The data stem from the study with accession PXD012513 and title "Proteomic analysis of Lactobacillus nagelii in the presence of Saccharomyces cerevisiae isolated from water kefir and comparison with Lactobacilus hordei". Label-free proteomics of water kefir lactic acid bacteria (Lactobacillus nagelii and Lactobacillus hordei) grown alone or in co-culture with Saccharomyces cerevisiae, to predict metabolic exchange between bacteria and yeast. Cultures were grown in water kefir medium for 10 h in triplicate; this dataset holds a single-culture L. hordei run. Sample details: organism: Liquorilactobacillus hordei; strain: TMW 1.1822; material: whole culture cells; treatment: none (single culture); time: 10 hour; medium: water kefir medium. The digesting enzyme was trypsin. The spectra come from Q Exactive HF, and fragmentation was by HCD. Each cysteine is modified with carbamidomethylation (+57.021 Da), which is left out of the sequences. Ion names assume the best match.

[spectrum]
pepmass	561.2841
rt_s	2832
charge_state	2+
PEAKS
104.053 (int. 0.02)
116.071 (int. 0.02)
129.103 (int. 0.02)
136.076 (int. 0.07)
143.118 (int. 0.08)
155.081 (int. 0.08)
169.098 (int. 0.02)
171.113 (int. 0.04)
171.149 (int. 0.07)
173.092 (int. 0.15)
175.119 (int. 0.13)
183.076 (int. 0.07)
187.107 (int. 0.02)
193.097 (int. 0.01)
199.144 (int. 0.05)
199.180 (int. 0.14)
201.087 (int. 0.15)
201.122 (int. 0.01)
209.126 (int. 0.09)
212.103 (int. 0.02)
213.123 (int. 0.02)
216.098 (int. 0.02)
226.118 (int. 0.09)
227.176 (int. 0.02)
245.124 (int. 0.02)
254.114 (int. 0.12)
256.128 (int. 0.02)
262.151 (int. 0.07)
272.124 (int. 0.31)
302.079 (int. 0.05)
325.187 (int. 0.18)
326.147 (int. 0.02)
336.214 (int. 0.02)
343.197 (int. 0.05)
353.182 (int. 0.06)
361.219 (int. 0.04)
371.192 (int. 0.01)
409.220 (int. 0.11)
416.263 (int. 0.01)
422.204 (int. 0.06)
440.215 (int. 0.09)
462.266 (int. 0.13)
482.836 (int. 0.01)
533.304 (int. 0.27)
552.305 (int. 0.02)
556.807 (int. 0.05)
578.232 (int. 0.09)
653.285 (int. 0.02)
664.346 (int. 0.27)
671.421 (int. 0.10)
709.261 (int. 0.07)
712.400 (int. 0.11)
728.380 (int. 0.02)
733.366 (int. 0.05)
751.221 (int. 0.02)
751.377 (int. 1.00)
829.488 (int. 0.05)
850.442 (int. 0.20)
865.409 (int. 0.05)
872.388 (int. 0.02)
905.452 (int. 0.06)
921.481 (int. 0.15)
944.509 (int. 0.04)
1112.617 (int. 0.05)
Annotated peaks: y1 (175.119); y2 (262.151); y3 (361.219); y4 (462.266); y5 (533.304); y6 (664.346); y7 (751.377); y8 (850.442); y9 (921.481); b2 (201.087); b3 (272.124); b4 (371.192); y2-NH3 (245.124); y7-H2O (733.366); b2-H2O (183.076); b3-H2O (254.114); b4-H2O (353.182); b5-H2O (440.215); a2 (173.092); a4 (343.197); int AV-CO (143.118); int VS-H2O (169.098); int AV (171.113); int VS (187.107); int TV (201.122); imm(M) (104.053)
Rank 1: EAAVSMATVSR, 0.99
Error: -0.9 ppm | Bonds covered: 9 of 10 | Observed mass: 1120.554 Da | Order not fixed by the main ion series: E1-A2